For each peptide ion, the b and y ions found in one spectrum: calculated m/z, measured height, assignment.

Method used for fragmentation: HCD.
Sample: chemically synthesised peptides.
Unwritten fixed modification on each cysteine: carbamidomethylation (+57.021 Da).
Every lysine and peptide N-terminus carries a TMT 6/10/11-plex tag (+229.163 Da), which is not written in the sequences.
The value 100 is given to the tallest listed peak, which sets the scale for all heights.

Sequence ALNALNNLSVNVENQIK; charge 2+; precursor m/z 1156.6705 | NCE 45
1259.716 : 1% y9
1140.657 : 3% b9
1073.615 : 2% y7
1053.625 : 6% b8
959.572 : 2% y6
940.541 : 21% b7
860.504 : 6% y5
826.498 : 24% b6
731.461 : 10% y4
712.456 : 28% b5
617.418 : 9% y3
599.371 : 61% b4
528.334 : 100% b3
489.360 : 17% y2
414.291 : 48% b2
376.276 : 42% y1
301.207 : 82% b1

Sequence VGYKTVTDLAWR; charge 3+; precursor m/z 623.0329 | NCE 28
846.990 : 8% b11++
769.930 : 11% y11++
761.394 : 3% y6
753.950 : 25% b10++
741.419 : 2% y10++
718.432 : 9% b9++
661.890 : 100% b8++
659.888 : 2% y9++
604.376 : 5% b7++
553.852 : 12% b6++
549.323 : 2% b3
545.319 : 58% y4
504.318 : 7% b5++
453.794 : 7% b4++
386.260 : 2% b2
361.198 : 2% y2
329.239 : 11% b1
175.119 : 22% y1

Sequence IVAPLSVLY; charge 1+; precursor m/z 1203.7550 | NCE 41
810.529 : 4% b6
723.497 : 6% b5
610.413 : 4% b4
513.360 : 44% b3
442.323 : 79% b2
343.254 : 100% b1
295.165 : 2% y2

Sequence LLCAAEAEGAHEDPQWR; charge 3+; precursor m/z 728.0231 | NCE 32
1295.576 : 2% y11
1224.539 : 3% y10
1215.624 : 10% b10
1144.587 : 6% b9
1095.497 : 8% y9
1087.566 : 8% b8
1038.475 : 2% y8
1004.475 : 1% b16++
967.438 : 12% y7
958.523 : 9% b7
920.408 : 1% y16++
911.436 : 4% b15++
887.486 : 18% b6
863.866 : 1% y15++
830.379 : 17% y6
798.880 : 59% b13++
758.443 : 17% b5
748.332 : 1% y13++
741.366 : 12% b12++
712.813 : 2% y12++
701.337 : 13% y5
687.406 : 16% b4
676.845 : 11% b11++
648.292 : 7% y11++
616.369 : 7% b3
612.773 : 5% y10++
586.310 : 100% y4
548.252 : 18% y9++
519.741 : 5% y8++
484.223 : 33% y7++
456.338 : 6% b2
361.198 : 3% y2
343.254 : 6% b1
175.119 : 7% y1

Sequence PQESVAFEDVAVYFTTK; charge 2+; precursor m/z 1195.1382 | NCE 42
1402.705 : 11% b11
1331.668 : 20% b10
1232.600 : 61% b9
1117.573 : 19% b8
988.530 : 34% b7
987.571 : 13% y6
888.503 : 38% y5
841.462 : 81% b6
770.425 : 73% b5
725.440 : 34% y4
671.356 : 100% b4
584.324 : 88% b3
578.371 : 52% y3
477.323 : 59% y2
455.282 : 53% b2
376.276 : 90% y1
327.223 : 12% b1

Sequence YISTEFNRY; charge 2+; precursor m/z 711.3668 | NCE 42
1084.551 : 17% b7
1029.500 : 34% y8
970.508 : 11% b6
916.416 : 22% y7
829.384 : 7% y6
823.440 : 77% b5
728.336 : 6% y5
694.397 : 39% b4
620.830 : 4% b8++
599.294 : 31% y4
593.350 : 43% b3
506.318 : 46% b2
452.225 : 7% y3
393.234 : 100% b1
338.182 : 14% y2
182.081 : 4% y1

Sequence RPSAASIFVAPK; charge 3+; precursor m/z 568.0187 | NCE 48
1059.615 : 3% b8
912.546 : 9% b7
799.462 : 25% b6
712.430 : 5% b5
643.434 : 4% y4
641.393 : 3% b4
570.356 : 1% b3
544.366 : 21% y3
530.311 : 6% b8++
473.328 : 100% y2
456.777 : 17% b7++
400.235 : 53% b6++
376.276 : 85% y1
356.719 : 11% b5++
321.200 : 5% b4++
285.682 : 2% b3++
237.168 : 25% y2++
193.639 : 1% b1++

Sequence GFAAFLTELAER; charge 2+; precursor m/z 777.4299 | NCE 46
1267.668 : 2% y11
1120.600 : 3% y10
1066.577 : 5% b8
1049.563 : 5% y9
978.525 : 4% y8
937.534 : 8% b7
836.487 : 21% b6
831.457 : 5% y7
723.403 : 71% b5
718.373 : 5% y6
634.338 : 2% y11++
617.325 : 5% y5
576.334 : 100% b4
505.297 : 53% b3
488.283 : 24% y4
434.260 : 36% b2
416.232 : 2% y7++
375.199 : 8% y3
304.162 : 6% y2
287.192 : 38% b1
175.119 : 73% y1

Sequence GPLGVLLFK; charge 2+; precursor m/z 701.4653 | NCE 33
1115.739 : 48% y8
1026.655 : 38% b8
1018.686 : 7% y7
905.602 : 49% y6
879.586 : 67% b7
848.581 : 25% y5
766.502 : 82% b6
749.512 : 92% y4
653.418 : 100% b5
636.428 : 77% y3
558.373 : 18% y8++
554.350 : 47% b4
523.344 : 100% y2
497.328 : 51% b3
384.244 : 7% b2
376.276 : 87% y1
287.192 : 89% b1

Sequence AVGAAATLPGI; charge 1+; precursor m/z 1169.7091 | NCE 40
884.540 : 1% b8
771.456 : 23% b7
670.409 : 72% b6
599.371 : 100% b5
528.334 : 98% b4
457.297 : 64% b3
400.276 : 46% b2
301.207 : 85% b1
286.176 : 14% y3

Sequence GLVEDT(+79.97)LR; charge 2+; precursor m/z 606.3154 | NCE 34
1037.512 : 4% b7
743.414 : 56% b5
628.387 : 39% b4
499.344 : 30% b3
400.276 : 26% b2
288.203 : 100% y2
287.192 : 9% b1
175.119 : 90% y1

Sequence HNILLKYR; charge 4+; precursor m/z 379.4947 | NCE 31
594.356 : 6% b3
574.871 : 8% y7++
517.850 : 16% y6++
481.272 : 35% b2
461.308 : 100% y5++
404.766 : 81% y4++
367.229 : 41% b1
348.224 : 16% y3++
338.182 : 4% y2
297.682 : 6% b3++
241.140 : 37% b2++
184.118 : 18% b1++
175.119 : 11% y1

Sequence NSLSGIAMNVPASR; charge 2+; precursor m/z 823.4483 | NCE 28
1471.778 : 8% b13
1302.683 : 33% y13
1216.656 : 71% b10
1215.651 : 22% y12
1117.587 : 54% b9
1102.567 : 64% y11
1015.535 : 36% y10
1003.544 : 26% b8
958.514 : 11% y9
872.504 : 53% b7
845.430 : 49% y8
801.467 : 87% b6
774.393 : 25% y7
688.383 : 37% b5
643.352 : 24% y6
631.361 : 45% b4
544.329 : 76% b3
529.309 : 14% y5
431.245 : 72% b2
430.241 : 100% y4
344.213 : 73% b1
262.151 : 12% y2
175.119 : 46% y1